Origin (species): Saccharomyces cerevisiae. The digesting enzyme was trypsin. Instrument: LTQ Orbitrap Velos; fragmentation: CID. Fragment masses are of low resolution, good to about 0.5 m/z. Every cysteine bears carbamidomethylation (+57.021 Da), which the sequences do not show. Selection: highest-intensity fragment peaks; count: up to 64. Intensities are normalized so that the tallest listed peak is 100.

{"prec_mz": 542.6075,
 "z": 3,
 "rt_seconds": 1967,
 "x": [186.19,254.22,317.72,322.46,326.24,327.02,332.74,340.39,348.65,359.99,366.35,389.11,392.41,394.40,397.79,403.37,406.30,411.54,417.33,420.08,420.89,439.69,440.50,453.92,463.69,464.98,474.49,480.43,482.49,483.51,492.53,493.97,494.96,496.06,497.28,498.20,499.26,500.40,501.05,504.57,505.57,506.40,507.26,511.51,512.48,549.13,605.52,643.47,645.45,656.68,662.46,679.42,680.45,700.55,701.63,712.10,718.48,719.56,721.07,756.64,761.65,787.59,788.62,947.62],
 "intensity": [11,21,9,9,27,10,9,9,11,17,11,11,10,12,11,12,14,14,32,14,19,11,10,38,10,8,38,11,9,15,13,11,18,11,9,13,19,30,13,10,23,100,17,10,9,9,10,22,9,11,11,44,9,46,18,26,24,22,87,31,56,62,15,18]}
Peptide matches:
  NAEHQVCSGILYTK(+6.02): 99%
Mods: a heavy SILAC label on K14
Elemental formula: C63[13C]6H110N20O23S
Error: +2.0 ppm
Matched intensity: 42%
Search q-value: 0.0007
From protein: Pleckstrin homology domain protein OPY1 (OPY1, P38271)
Residues: 212-225
Species: Saccharomyces cerevisiae
Neutral mass: 1624.801 Da
Fragment assignments: 186.19 is b2; 254.22 is y2; 322.46 is y5 2+; 340.39 is b6 2+; 394.40 is y7 2+; 417.33 is y3; 463.69 is b8 2+; 474.49 is y8 2+; 492.53 is b9 2+; 549.13 is b10 2+; 605.52 is b11 2+; 643.47 is y5; 656.68 is y11 2+; 679.42 is b6; 680.45 is b6 13C; 700.55 is y6; 701.63 is y6 13C; 721.07 is y12 2+; 756.64 is y13 2+; 787.59 is y7; 788.62 is y7 13C; 947.62 is y8